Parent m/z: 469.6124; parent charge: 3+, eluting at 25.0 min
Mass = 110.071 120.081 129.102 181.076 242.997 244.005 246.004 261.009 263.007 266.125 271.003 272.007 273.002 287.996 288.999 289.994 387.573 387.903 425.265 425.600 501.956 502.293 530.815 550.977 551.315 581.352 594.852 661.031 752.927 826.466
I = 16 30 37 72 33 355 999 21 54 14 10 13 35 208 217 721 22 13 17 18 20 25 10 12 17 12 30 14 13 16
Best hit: GAHLQGGAKRVIIS
Chance of being right: 60%
Precursor neutral mass: 1405.815 Da
Fragment ions:
m/z 594.852: b12++
m/z 110.071: immonium H
m/z 266.125: b3

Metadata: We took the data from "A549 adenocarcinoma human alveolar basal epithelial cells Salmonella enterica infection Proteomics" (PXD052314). Species listed for the study: Escherichia coli and Homo sapiens. A549 cells infected with Salmonella enterica; MAPP proteasome-peptide isolation, proteasome pull-down and whole-cell extract; trypsin digestion for shotgun; label-free LC-MS/MS on Orbitrap Exploris 480. Sample conditions: strain: A549; material: cells. The peptides went into the measurement without being digested by a protease. Instrument used: Orbitrap Exploris 480. Fragmentation used: HCD.